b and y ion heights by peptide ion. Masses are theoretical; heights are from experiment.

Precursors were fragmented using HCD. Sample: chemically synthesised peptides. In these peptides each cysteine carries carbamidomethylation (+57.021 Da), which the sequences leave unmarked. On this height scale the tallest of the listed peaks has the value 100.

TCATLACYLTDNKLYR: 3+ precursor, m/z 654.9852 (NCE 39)
* [175.119, 40] (y1)
* [262.086, 61] (b2)
* [333.123, 30] (b3)
* [338.182, 26] (y2)
* [347.206, 4] (y5(2+))
* [404.719, 3] (y6(2+))
* [434.170, 5] (b4)
* [451.266, 25] (y3)
* [455.243, 10] (y7(2+))
* [511.785, 6] (y8(2+))
* [579.361, 16] (y4)
* [593.317, 9] (y9(2+))
* [618.292, 2] (b6)
* [673.332, 11] (y10(2+))
* [693.404, 85] (y5)
* [708.851, 8] (y11(2+))
* [765.393, 2] (y12(2+))
* [808.431, 39] (y6)
* [909.479, 100] (y7)
* [1022.563, 74] (y8)
* [1185.626, 52] (y9)
* [1345.657, 33] (y10)
* [1416.694, 27] (y11)
* [1529.778, 3] (y12)

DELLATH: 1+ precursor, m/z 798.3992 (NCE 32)
* [156.077, 100] (y1)
* [245.077, 76] (b2)
* [257.124, 96] (y2)
* [328.162, 54] (y3)
* [358.161, 99] (b3)
* [441.246, 23] (y4)
* [471.245, 34] (b4)
* [542.282, 12] (b5)
* [554.330, 9] (y5)
* [643.330, 8] (b6)
* [683.372, 4] (y6)

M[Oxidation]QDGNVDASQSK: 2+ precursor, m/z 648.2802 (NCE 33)
* [147.113, 12] (y1)
* [234.145, 39] (y2)
* [276.101, 52] (b2)
* [362.203, 17] (y3)
* [391.128, 26] (b3)
* [448.150, 7] (b4)
* [449.235, 51] (y4)
* [520.273, 58] (y5)
* [562.193, 7] (b5)
* [635.299, 92] (y6)
* [661.261, 10] (b6)
* [734.368, 39] (y7)
* [776.288, 8] (b7)
* [848.411, 15] (y8)
* [905.432, 66] (y9)
* [1020.459, 100] (y10)
* [1148.518, 3] (y11)

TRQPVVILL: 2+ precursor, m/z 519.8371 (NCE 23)
* [132.102, 6] (y1)
* [245.186, 36] (y2)
* [291.672, 1] (b5(2+))
* [341.206, 12] (b6(2+))
* [358.270, 5] (y3)
* [386.215, 1] (b3)
* [397.748, 53] (b7(2+))
* [454.290, 31] (b8(2+))
* [457.338, 1] (y4)
* [582.336, 6] (b5)
* [681.404, 42] (b6)
* [794.488, 100] (b7)
* [907.572, 16] (b8)

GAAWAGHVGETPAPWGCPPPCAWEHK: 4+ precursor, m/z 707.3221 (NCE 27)
* [129.066, 15] (b2)
* [147.113, 3] (y1)
* [200.103, 11] (b3)
* [284.172, 7] (y2)
* [342.160, 2] (y8(3+))
* [386.182, 6] (b4)
* [413.214, 2] (y3)
* [457.219, 6] (b5)
* [464.211, 3] (y7(2+))
* [468.720, 2] (b10(2+))
* [512.737, 10] (y8(2+))
* [514.241, 2] (b6)
* [519.244, 6] (b11(2+))
* [541.240, 74] (y13(3+))
* [561.263, 78] (y9(2+))
* [564.919, 2] (y14(3+))
* [567.770, 9] (b12(2+))
* [597.269, 11] (y15(3+))
* [599.294, 4] (y4)
* [603.289, 13] (b13(2+))
* [630.952, 3] (y16(3+))
* [641.279, 9] (y10(2+))
* [651.300, 7] (b7)
* [651.815, 3] (b14(2+))
* [669.790, 9] (y11(2+))
* [750.368, 11] (b8)
* [762.829, 7] (y12(2+))
* [773.365, 2] (b16(2+))
* [790.690, 3] (y21(3+))
* [807.390, 4] (b9)
* [811.356, 100] (y13(2+))
* [814.369, 6] (y22(3+))
* [830.361, 5] (y6)
* [846.874, 12] (y14(2+))
* [853.381, 6] (b17(2+))
* [895.401, 23] (y15(2+))
* [900.074, 2] (y24(3+))
* [927.414, 26] (y7)
* [936.432, 13] (b10)
* [1024.467, 18] (y8)
* [1037.480, 26] (b11)
* [1038.956, 2] (y18(2+))
* [1121.520, 51] (y9)
* [1205.570, 22] (b13)
* [1281.550, 3] (y10)
* [1338.572, 10] (y11)
* [1340.584, 3] (b25(2+))